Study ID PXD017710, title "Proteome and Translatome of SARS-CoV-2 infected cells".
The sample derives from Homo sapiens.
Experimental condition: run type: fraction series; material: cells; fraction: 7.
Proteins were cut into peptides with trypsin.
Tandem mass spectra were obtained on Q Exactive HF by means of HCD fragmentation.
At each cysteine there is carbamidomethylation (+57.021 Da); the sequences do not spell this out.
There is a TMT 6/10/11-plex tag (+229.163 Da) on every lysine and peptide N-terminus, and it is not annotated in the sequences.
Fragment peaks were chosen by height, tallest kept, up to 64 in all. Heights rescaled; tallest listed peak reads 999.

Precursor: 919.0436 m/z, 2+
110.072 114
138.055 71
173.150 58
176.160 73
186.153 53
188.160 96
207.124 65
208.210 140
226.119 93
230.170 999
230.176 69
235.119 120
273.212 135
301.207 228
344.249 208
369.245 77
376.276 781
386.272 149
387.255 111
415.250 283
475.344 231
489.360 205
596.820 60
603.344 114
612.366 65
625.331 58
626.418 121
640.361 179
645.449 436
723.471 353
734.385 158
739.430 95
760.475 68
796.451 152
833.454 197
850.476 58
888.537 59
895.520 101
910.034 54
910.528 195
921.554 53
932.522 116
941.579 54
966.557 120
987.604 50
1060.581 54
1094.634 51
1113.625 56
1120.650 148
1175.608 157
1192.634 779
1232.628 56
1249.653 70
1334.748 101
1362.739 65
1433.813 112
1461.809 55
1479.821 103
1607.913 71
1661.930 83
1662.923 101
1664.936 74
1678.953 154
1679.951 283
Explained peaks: 230.170 = cleaved tag | 376.276 = y1 | 386.272 = b1 | 475.344 = y2 | 596.820 = b8²⁺ | 603.344 = b3-NH3 | 625.331 = b9²⁺ | 645.449 = y4 | 734.385 = b4-NH3 | 760.475 = y5 | 833.454 = b5-NH3 | 850.476 = b5 | 888.537 = y6 | 910.034 = parent-H2O²⁺ | 910.528 = parent-NH3²⁺ | 932.522 = b6-NH3 | 987.604 = y7 | 1060.581 = b7-NH3 | 1175.608 = b8-NH3 | 1192.634 = b8 | 1232.628 = b9-NH3 | 1249.653 = b9 | 1334.748 = a10 | 1362.739 = b10 | 1433.813 = y11-H2O | 1461.809 = b11
Suggested sequence: RFSMVVQDGIVK - 99%
Modifications: only the fixed ones
Elemental formula: C77[13C]8H143N19[15N]2O21S
Matched intensity: 53%
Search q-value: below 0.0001
Source protein: Peroxiredoxin-5, mitochondrial (PRDX5, P30044)
Location: 180-191
Observed mass: 1836.073 Da
Probable second peptide in the scan: ANPQVGVAFPHIK, charge 2, m/z 918.55; its peaks: 415.250 = b2 | 489.360 = y2 | 626.418 = y3 | 640.361 = b4 | 723.471 = y4 | 739.430 = b5 | 796.451 = b6 | 895.520 = b7 | 941.579 = y6 | 966.557 = b8 | 1113.625 = b9